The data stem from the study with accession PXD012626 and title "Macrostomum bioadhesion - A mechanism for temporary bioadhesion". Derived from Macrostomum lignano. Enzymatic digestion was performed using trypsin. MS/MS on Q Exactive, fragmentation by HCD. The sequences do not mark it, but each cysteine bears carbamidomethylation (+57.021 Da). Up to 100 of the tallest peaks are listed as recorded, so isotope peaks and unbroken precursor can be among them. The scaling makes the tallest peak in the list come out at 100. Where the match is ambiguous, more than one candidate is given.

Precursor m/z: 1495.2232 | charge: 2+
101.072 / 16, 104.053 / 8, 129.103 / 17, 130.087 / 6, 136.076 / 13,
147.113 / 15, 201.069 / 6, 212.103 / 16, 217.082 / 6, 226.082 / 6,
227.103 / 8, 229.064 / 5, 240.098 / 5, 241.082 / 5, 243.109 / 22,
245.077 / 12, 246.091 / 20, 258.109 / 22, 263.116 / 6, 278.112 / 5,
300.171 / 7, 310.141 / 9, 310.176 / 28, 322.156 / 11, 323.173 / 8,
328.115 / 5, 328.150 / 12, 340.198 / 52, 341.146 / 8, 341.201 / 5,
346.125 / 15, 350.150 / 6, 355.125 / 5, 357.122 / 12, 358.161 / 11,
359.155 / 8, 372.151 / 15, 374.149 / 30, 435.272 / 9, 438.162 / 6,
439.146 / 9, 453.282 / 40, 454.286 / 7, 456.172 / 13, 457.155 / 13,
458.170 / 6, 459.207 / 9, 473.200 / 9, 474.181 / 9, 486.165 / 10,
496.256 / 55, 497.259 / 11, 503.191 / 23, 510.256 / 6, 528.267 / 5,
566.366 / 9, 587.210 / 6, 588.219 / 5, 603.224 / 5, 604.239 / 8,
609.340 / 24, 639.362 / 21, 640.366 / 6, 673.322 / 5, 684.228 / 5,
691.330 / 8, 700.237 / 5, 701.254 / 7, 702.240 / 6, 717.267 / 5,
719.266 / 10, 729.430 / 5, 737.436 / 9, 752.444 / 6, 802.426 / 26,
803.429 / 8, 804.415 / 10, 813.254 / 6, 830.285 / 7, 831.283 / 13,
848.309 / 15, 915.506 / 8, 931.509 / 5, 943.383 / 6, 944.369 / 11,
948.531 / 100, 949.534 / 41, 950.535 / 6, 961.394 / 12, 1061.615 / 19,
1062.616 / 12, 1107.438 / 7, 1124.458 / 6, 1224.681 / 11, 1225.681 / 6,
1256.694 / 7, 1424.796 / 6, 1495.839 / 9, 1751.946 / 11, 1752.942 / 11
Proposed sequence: MNQETDELYNPETSLYLPNKIWYK [0.99]
Mass error: +3.5 ppm
Matched intensity: 85%
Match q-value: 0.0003
Residues whose order the peaks leave open: M1-N2, P11-T13, S14-L15, P18-N19
Ions assigned: 147.113 y1; 310.176 y2; 496.256 y3; 609.340 y4; 737.436 y5; 948.531 y7; 1061.615 y8; 1224.681 y9; 1424.796 y11; 1751.946 y14; 246.091 b2; 374.149 b3; 503.191 b4; 604.239 b5; 719.266 b6; 848.309 b7; 961.394 b8; 1124.458 b9; 129.103 y1-H2O; 130.087 y1-NH3; 931.509 y7-NH3; 229.064 b2-NH3; 357.122 b3-NH3; 486.165 b4-NH3; 587.210 b5-NH3; 701.254 b6-H2O; 702.240 b6-NH3; 831.283 b7-NH3; 943.383 b8-H2O; 944.369 b8-NH3; 1107.438 b9-NH3; 212.103 internal NP; 217.082 internal TD; 227.103 internal PE; 240.098 internal QE-H2O; 243.109 internal NQ; 245.077 internal DE; 258.109 internal QE; 278.112 internal YN; 300.171 internal IW; 310.141 internal PET-H2O; 322.156 internal WY-CO; 328.115 internal ETD-H2O; 328.150 internal PET; 340.198 internal PNK; 341.146 internal NPE; 346.125 internal ETD; 350.150 internal WY; 358.161 internal DEL; 359.155 internal QET; 372.151 internal NQE; 453.282 internal LPNK; 459.207 internal TDEL; 473.200 internal NQET; 474.181 internal QETD; 528.267 internal PETSL; 639.362 internal PNKIW; 691.330 internal PETSLY; 802.426 internal PNKIWY; 101.072 imm Q; 104.053 imm M; 136.076 imm Y; 341.201 internal PNK iso1; 454.286 internal LPNK iso1; 497.259 y3 iso1; 588.219 b5-NH3 iso1; 640.366 internal PNKIW iso1; 803.429 internal PNKIWY iso1; 949.534 y7 iso1; 950.535 y7 iso2; 1062.616 y8 iso1; 1225.681 y9 iso1; 1752.942 y14 iso1